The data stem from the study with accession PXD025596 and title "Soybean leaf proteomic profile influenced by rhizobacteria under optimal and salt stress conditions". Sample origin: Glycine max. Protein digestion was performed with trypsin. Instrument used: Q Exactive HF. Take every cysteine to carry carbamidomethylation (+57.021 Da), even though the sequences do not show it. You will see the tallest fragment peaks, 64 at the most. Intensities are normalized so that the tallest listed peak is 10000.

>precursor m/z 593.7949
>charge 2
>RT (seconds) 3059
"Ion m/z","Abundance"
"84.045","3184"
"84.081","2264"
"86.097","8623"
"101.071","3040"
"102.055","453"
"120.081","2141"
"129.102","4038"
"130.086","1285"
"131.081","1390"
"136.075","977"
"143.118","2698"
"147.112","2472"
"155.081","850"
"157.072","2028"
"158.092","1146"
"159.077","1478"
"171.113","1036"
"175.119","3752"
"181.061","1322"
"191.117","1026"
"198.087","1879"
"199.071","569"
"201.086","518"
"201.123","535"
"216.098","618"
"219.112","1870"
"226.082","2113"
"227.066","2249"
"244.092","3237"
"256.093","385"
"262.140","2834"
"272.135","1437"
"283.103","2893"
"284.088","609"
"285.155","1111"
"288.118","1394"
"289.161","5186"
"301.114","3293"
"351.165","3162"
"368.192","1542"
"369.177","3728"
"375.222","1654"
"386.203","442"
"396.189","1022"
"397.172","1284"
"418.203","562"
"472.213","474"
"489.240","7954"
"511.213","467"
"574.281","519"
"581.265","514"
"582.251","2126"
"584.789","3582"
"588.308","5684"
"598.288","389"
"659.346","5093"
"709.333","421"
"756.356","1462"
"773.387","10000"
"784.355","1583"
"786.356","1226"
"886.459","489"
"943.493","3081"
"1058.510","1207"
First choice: QDGINAVAENR, confident, 99%
Modifications: none | Formula: C47H79N17O19 | Bond coverage: 10 of 10 | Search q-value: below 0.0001 | Neutral mass: 1185.575 Da | Order not shown by the fragments: none
Interpreted peaks:
ion	m/z
immonium E-H2O	84.045
immonium L/I	86.097
a1	101.071
immonium E	102.055
int(GI-CO)	143.118
y1-NH3	158.092
int(GI)	171.113
y1	175.119
int(AE)	201.086
a2	216.098
b2-H2O	226.082
b2-NH3	227.066
b2	244.092
y2-NH3	272.135
b3-H2O	283.103
b3-NH3	284.088
int(GIN)	285.155
y2	289.161
b3	301.114
b4-H2O	396.189
b4-NH3	397.172
y3	418.203
y4-NH3	472.213
y4	489.240
b5-NH3	511.213
b6-H2O	581.265
b6-NH3	582.251
precursor-H2O²⁺	584.789
y5	588.308
y6	659.346
y7-NH3	756.356
y7	773.387
y9	943.493
y10	1058.510